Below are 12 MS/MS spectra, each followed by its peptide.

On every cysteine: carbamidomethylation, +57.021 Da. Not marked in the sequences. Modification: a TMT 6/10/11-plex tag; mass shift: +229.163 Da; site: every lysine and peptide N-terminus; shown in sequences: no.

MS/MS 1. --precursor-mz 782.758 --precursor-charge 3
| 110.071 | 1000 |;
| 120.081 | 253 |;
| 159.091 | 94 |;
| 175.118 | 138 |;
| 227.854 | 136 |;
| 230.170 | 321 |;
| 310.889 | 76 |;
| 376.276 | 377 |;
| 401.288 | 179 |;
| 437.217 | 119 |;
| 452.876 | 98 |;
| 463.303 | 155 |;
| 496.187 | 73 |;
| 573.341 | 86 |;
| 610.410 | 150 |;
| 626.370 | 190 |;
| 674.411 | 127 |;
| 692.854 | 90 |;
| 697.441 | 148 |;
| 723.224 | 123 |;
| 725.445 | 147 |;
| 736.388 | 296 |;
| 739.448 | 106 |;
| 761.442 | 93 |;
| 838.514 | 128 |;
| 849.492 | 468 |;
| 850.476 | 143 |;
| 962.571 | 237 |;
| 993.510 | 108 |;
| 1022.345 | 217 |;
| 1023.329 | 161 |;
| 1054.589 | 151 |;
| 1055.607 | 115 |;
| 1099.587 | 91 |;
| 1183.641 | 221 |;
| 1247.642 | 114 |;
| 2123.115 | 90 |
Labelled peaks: 175.118 is y1; 401.288 is y3; 573.341 is y5; 736.388 is y6; 849.492 is y7; 962.571 is y8; 674.411 is b4; 761.442 is b5; 1247.642 is b9; 692.854 is b10(2+); 610.410 is b4-CH4SO; 697.441 is b5-CH4SO; 1183.641 is b9-CH4SO; 110.071 is imm(H); 230.170 is cleaved tag
Possible peptides:
#1 M[Oxidation]LALSLEDEHLLYGDIIR, very strong

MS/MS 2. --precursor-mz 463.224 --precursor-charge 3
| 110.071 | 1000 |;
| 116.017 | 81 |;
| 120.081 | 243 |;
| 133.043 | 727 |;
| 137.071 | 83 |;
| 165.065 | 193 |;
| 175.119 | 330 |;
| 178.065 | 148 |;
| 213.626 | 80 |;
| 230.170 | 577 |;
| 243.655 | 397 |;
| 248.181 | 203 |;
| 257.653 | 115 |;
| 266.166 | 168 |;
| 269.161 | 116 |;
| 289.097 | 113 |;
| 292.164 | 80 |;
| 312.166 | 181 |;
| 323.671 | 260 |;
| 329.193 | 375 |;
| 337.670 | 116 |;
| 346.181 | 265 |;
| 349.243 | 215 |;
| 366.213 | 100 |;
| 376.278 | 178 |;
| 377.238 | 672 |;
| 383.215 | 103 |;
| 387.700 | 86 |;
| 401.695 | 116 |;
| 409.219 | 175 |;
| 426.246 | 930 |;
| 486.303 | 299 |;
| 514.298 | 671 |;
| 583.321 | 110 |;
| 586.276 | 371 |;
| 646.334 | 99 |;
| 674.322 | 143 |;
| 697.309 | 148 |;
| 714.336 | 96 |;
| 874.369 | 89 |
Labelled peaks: 175.119 is y1; 329.193 is y3; 426.246 is y4; 213.626 is y4(2+); 586.276 is y5; 714.336 is y6; 874.369 is y7; 377.238 is b1; 514.298 is b2; 257.653 is b2(2+); 674.322 is b3; 337.670 is b3(2+); 401.695 is b4(2+); 312.166 is y3-NH3; 409.219 is y4-NH3; 697.309 is y6-NH3; 349.243 is a1; 486.303 is a2; 646.334 is a3; 289.097 is int. CQ; 110.071 is imm(H); 120.081 is imm(F); 133.043 is imm(C(cam)); 230.170 is cleaved tag
Possible peptides:
#1 FHCQCPPGR, very strong

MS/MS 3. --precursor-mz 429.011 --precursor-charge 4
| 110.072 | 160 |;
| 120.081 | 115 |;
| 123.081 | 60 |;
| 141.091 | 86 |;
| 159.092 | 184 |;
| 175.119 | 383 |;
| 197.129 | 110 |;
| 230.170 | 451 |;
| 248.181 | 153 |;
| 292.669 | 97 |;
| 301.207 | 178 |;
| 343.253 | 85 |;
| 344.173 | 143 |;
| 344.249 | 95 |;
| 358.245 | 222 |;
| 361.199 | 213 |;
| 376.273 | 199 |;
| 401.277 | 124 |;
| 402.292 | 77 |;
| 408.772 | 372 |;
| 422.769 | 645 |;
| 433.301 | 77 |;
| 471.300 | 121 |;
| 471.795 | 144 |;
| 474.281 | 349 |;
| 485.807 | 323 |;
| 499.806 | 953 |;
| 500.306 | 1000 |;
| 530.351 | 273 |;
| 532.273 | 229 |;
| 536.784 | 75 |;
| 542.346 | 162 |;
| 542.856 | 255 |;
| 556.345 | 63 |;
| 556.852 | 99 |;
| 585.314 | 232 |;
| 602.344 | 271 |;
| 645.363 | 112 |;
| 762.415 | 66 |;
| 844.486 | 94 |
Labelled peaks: 175.119 is y1; 361.199 is y2; 474.281 is y3; 602.344 is y4; 301.207 is b1; 358.245 is b3(2+); 422.769 is b4(2+); 471.300 is b5(2+); 499.806 is b6(2+); 556.345 is b7(2+); 344.173 is y2-NH3; 585.314 is y4-NH3; 159.092 is imm(W); 230.170 is cleaved tag; 500.306 is b6(2+) isotope
Possible peptides:
#1 AGKEPGLQIWR, very strong

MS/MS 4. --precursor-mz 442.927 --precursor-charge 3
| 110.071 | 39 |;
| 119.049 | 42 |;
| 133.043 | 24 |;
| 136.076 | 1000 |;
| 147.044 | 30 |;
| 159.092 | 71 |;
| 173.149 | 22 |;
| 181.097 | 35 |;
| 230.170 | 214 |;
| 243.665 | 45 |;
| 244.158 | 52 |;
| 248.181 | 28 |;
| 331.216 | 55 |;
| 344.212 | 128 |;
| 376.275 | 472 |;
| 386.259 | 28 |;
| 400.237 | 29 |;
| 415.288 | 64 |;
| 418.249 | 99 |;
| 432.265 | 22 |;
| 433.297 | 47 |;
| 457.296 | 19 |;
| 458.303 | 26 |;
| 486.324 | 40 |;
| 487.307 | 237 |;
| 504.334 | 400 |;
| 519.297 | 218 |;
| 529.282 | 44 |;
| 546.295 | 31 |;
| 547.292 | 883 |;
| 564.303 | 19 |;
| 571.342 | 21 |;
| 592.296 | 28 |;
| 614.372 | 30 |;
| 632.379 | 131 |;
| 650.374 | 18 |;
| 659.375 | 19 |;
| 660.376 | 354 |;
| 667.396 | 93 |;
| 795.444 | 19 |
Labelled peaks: 376.275 is y1; 504.334 is y2; 667.396 is y3; 331.216 is b1; 418.249 is b2; 547.292 is b3; 660.376 is b4; 486.324 is y2-H2O; 487.307 is y2-NH3; 244.158 is y2-NH3(2+); 650.374 is y3-NH3; 400.237 is b2-H2O; 529.282 is b3-H2O; 519.297 is a3; 632.379 is a4; 136.076 is imm(Y); 230.170 is cleaved tag
Possible peptides:
#1 TSELYQK, very strong

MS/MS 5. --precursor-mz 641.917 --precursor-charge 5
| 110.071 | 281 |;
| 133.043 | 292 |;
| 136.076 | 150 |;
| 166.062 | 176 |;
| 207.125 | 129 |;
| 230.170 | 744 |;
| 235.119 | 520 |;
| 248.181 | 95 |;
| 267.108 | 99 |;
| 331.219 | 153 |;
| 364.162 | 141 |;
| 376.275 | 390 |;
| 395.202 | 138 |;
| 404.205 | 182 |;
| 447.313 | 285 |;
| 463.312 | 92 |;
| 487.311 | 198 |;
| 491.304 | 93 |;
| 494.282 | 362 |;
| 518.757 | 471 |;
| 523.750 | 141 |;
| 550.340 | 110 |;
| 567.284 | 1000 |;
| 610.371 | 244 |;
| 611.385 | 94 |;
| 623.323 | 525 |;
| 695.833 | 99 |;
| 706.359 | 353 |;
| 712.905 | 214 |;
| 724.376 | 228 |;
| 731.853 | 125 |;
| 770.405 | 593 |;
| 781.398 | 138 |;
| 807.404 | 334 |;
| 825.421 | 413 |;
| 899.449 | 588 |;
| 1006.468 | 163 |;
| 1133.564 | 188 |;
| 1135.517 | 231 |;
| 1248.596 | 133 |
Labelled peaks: 376.275 is y1; 447.313 is y2; 610.371 is y3; 770.405 is y4; 899.449 is y5; 518.757 is y6(2+); 1133.564 is y7; 567.284 is y7(2+); 1248.596 is y8; 695.833 is y10(2+); 331.219 is b1; 494.282 is b2; 623.323 is b3; 724.376 is b4; 825.421 is b5; 712.905 is b8(2+); 706.359 is b4-H2O; 807.404 is b5-H2O; 207.125 is int. PH-CO; 235.119 is int. PH; 267.108 is int. HE; 364.162 is int. PHE; 487.311 is int. EK; 110.071 is imm(H); 133.043 is imm(C(cam)); 136.076 is imm(Y); 230.170 is cleaved tag
Possible peptides:
#1 TYETTLEKCCAAADPHECYAK, very strong

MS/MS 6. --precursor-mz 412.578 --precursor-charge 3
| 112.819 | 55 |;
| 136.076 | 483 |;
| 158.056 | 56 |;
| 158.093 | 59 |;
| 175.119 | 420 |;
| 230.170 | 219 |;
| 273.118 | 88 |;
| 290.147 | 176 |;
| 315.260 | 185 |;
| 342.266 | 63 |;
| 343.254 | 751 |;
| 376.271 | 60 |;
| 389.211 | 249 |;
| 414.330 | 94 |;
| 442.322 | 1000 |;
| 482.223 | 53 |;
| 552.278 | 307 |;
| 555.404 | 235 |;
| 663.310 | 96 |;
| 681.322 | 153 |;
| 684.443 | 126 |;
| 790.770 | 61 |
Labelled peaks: 175.119 is y1; 290.147 is y2; 389.211 is y3; 552.278 is y4; 681.322 is y5; 343.254 is b1; 442.322 is b2; 555.404 is b3; 684.443 is b4; 158.093 is y1-NH3; 273.118 is y2-NH3; 663.310 is y5-H2O; 315.260 is a1; 414.330 is a2; 136.076 is imm(Y); 230.170 is cleaved tag
Possible peptides:
#1 IVIEYVDR, very strong

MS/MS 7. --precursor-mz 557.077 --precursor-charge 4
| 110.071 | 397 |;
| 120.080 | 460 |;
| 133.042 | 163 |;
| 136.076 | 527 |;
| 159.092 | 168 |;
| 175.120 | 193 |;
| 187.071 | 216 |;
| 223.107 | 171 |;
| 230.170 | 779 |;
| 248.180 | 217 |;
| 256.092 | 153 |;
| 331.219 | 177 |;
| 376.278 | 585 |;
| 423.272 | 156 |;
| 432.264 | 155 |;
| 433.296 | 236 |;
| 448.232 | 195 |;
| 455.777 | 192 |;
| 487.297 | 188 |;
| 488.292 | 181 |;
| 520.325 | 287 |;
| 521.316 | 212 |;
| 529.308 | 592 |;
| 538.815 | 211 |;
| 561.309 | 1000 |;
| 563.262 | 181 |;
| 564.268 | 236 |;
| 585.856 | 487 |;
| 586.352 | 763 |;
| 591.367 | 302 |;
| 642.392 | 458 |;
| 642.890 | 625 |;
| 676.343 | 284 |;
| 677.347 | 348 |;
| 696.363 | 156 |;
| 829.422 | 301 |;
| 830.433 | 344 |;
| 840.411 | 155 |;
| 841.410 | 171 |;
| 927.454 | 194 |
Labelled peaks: 175.120 is y1; 455.777 is y6(2+); 529.308 is y7(2+); 585.856 is y8(2+); 642.392 is y9(2+); 331.219 is b1; 432.264 is b2; 561.309 is b3; 829.422 is b6; 110.071 is imm(H); 120.080 is imm(F); 230.170 is cleaved tag; 642.890 is y9(2+) isotope
Possible peptides:
#1 TTEPNGLILFSHGKPR, very strong

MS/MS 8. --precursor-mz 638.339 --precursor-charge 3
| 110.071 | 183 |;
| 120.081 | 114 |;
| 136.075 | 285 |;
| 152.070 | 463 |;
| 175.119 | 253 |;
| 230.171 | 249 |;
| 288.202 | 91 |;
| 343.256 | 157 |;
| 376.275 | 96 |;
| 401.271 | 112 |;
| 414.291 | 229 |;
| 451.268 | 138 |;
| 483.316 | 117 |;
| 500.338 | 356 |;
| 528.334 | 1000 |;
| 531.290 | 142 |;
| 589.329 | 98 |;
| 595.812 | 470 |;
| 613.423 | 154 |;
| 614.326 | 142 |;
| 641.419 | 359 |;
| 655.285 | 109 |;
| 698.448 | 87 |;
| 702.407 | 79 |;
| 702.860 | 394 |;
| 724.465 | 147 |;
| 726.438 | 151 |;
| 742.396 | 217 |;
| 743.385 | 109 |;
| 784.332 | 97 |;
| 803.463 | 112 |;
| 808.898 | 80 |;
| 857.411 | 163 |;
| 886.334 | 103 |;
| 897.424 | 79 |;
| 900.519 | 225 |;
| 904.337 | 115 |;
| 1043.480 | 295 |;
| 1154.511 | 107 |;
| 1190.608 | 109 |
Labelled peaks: 175.119 is y1; 288.202 is y2; 451.268 is y3; 614.326 is y4; 742.396 is y5; 857.411 is y6; 1043.480 is y8; 343.256 is b1; 414.291 is b2; 528.334 is b3; 641.419 is b4; 1154.511 is y9-NH3; 724.465 is b5-H2O; 500.338 is a3; 613.423 is a4; 136.075 is imm(Y); 230.171 is cleaved tag
Possible peptides:
#1 LANLTQGEDQYYLR, very strong

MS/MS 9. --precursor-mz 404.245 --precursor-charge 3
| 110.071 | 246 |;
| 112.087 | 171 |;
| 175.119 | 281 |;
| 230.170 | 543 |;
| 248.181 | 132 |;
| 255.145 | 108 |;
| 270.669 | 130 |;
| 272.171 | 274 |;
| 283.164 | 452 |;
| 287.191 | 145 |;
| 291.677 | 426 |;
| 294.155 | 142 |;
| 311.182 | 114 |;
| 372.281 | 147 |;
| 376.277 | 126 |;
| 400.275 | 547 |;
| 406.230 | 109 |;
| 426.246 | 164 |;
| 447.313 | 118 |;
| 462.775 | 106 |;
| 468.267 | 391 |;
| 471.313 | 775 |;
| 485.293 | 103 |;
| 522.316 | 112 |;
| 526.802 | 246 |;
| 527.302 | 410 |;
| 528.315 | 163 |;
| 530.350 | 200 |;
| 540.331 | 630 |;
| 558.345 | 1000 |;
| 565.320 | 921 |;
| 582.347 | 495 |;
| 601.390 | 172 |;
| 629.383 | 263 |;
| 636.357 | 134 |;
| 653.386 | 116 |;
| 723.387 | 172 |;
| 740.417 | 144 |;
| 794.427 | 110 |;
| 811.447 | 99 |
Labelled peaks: 175.119 is y1; 272.171 is y2; 426.246 is y4; 653.386 is y6; 811.447 is y8; 406.230 is y8(2+); 462.775 is y9(2+); 287.191 is b1; 400.275 is b2; 558.345 is b4; 255.145 is y2-NH3; 311.182 is y3-H2O; 636.357 is y6-NH3; 794.427 is y8-NH3; 540.331 is b4-H2O; 372.281 is a2; 530.350 is a4; 112.087 is imm(R-NH3); 230.170 is cleaved tag
Possible peptides:
#1 GLGTRAPGPR, very strong

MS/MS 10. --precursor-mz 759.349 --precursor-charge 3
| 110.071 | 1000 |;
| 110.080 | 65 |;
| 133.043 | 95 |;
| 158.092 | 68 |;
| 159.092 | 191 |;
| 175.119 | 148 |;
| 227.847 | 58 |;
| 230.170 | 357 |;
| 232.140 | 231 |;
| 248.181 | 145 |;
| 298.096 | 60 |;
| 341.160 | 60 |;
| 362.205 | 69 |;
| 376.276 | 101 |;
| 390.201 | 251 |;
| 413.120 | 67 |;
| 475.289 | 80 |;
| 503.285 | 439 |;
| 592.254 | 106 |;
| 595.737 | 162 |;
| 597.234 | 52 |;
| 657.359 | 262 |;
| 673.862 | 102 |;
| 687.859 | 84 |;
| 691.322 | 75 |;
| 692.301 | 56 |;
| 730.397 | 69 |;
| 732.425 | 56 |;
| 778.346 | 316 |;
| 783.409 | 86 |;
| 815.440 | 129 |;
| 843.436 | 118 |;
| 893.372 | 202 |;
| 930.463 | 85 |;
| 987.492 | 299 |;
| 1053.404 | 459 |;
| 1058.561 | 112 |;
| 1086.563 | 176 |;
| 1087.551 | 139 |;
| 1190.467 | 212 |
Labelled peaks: 175.119 is y1; 232.140 is y2; 592.254 is y5; 691.322 is y6; 778.346 is y7; 893.372 is y8; 1053.404 is y9; 1190.467 is y10; 595.737 is y10(2+); 390.201 is b1; 503.285 is b2; 657.359 is b4; 843.436 is b5; 930.463 is b6; 987.492 is b7; 1086.563 is b8; 158.092 is y1-NH3; 362.205 is a1; 475.289 is a2; 815.440 is a5; 1058.561 is a8; 298.096 is int. HC; 341.160 is int. PGW; 413.120 is int. HCD; 110.071 is imm(H); 133.043 is imm(C(cam)); 159.092 is imm(W); 230.170 is cleaved tag
Possible peptides:
#1 CLPGWSGVHCDSVCAEGR, very strong

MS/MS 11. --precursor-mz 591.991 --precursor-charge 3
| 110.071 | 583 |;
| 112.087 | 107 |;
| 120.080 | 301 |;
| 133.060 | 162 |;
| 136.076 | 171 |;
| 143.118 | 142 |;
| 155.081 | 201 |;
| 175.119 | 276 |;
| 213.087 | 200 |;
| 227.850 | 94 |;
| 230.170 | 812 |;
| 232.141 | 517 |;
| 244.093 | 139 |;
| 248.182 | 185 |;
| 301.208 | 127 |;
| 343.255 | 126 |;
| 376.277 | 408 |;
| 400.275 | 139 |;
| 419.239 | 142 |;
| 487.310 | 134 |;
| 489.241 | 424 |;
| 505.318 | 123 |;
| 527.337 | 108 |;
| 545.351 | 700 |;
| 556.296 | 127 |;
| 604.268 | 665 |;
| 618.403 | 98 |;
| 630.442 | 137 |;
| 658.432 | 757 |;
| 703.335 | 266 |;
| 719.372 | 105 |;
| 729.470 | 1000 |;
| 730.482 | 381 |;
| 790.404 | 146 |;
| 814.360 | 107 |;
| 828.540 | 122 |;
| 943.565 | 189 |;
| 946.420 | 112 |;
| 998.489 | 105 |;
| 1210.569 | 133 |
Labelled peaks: 175.119 is y1; 232.141 is y2; 489.241 is y5; 604.268 is y6; 703.335 is y7; 946.420 is y9; 343.255 is b1; 545.351 is b3; 658.432 is b4; 729.470 is b5; 828.540 is b6; 943.565 is b7; 814.360 is y8-NH3; 527.337 is b3-H2O; 630.442 is a4; 244.093 is int. DQ; 112.087 is imm(R-NH3); 230.170 is cleaved tag
Possible peptides:
#1 LTTIAVDQVDAADGR, very strong

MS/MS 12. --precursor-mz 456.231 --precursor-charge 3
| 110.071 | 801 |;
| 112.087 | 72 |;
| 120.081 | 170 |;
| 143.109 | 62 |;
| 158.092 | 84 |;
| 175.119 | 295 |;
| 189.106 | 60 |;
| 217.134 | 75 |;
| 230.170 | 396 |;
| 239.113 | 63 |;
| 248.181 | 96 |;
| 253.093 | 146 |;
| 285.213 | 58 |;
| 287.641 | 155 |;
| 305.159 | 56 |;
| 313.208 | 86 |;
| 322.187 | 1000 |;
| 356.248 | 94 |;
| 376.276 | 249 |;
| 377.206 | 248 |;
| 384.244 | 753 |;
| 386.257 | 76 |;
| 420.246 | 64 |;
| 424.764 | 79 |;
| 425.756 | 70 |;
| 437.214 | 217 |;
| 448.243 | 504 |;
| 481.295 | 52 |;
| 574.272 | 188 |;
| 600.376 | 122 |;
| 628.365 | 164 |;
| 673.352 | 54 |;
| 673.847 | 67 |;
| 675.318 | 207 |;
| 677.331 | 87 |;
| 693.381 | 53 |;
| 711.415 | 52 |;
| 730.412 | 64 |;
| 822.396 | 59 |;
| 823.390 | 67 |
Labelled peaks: 175.119 is y1; 322.187 is y2; 437.214 is y3; 574.272 is y4; 287.641 is y4(2+); 675.318 is y5; 822.396 is y6; 377.206 is b1; 448.243 is b2; 158.092 is y1-NH3; 305.159 is y2-NH3; 384.244 is b2-CH4SO; 481.295 is b3-CH4SO; 628.365 is b4-CH4SO; 420.246 is a2; 239.113 is int. TH; 253.093 is int. HD; 110.071 is imm(H); 112.087 is imm(R-NH3); 120.081 is imm(F); 230.170 is cleaved tag
Possible peptides:
#1 M[Oxidation]APFTHDFR, very strong

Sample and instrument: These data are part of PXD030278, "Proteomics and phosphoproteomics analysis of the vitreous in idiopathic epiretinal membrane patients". Sample origin: Homo sapiens. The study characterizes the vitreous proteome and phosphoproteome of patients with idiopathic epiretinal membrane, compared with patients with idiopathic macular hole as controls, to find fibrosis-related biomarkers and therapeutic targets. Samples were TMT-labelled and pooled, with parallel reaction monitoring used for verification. The sample: material: vitreous humor. The proteins had been digested by trypsin. Instrument and fragmentation method: Orbitrap Exploris 480, HCD.